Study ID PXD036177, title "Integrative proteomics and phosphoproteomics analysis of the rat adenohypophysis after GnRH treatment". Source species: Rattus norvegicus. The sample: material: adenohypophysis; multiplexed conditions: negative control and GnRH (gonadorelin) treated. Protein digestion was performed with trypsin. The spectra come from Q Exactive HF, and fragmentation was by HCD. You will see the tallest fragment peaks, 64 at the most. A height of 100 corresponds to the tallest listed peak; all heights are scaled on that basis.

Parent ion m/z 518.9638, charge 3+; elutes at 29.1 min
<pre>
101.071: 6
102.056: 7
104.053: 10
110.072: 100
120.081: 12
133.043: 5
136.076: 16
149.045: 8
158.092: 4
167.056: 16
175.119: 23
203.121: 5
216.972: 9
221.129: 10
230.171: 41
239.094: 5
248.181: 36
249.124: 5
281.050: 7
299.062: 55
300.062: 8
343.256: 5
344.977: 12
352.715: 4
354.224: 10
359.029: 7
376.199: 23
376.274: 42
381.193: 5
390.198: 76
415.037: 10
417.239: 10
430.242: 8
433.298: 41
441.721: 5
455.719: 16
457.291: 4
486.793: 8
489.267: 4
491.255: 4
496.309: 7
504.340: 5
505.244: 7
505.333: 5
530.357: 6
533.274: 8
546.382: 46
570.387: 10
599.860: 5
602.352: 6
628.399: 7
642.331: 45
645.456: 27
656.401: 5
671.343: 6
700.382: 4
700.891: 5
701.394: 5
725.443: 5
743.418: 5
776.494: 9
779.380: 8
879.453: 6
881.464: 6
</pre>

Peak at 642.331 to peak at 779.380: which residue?
Gap of 137.049 observed, consistent with residue mass 137.059 for histidine (H).

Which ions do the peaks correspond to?
376.274 = y1+ +K(+229.16), 433.298 = y2+ +G, 546.382 = y3+ +L, 645.456 = y4+ +V, 776.494 = y5+ +M, 430.242 = b2+ +(+229.16)-AE, 642.331 = b4+ +PD, 779.380 = b5+ +H, 390.198 = b5++, 455.719 = b6++ +M, 505.244 = b7++ +V, 381.193 = b5-H2O++, 102.056 = immonium E, 104.053 = immonium M, 110.072 = immonium H, 230.171 = intact tag

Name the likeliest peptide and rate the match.
1. (+229.16)-AEPDHMVLGK(+229.16) | 99%

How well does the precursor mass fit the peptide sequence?
The computed m/z is 518.9620; the error is therefore +3.5 ppm.

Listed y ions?
y1, y2, y3, y4 and y5.